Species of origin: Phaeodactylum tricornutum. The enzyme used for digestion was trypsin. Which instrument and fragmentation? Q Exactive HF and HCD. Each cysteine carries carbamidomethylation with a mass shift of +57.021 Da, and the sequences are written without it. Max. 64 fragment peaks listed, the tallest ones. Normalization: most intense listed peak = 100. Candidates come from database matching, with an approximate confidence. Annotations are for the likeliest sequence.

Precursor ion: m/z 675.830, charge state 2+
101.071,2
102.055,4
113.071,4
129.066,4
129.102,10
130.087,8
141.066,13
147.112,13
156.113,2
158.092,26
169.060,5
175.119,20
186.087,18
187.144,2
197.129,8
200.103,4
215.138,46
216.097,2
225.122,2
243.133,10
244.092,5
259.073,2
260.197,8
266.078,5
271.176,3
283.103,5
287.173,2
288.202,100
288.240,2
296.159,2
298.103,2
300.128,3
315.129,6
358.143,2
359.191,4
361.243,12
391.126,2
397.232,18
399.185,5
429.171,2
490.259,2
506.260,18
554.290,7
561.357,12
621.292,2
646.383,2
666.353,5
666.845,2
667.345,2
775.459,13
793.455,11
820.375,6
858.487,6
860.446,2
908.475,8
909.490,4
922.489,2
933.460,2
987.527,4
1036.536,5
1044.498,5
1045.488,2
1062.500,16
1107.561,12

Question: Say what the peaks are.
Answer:
* 147.112 = y1 +K
* 260.197 = y2 +L
* 361.243 = y3 +T
* 561.357 = y5 +SL
* 775.459 = y7 +VD
* 922.489 = y8 +M[+15.9949]
* 186.087 = b2 +NA
* 300.128 = b3 +N
* 429.171 = b4 +E
* 129.102 = y1-H2O
* 130.087 = y1-NH3
* 858.487 = y8-CH4SO
* 987.527 = y9-CH4SO
* 169.060 = b2-NH3
* 283.103 = b3-NH3
* 158.092 = a2
* 315.129 = internal ANE
* 391.126 = internal NEM[+15.9949]
* 102.055 = Imm-E

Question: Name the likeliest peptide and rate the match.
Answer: NANEM[+15.9949]VDSLTLK
Assignment confidence: 99%

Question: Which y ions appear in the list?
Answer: y1, y2, y3, y5, y7 and y8.

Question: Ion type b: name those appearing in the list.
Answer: b2, b3 and b4.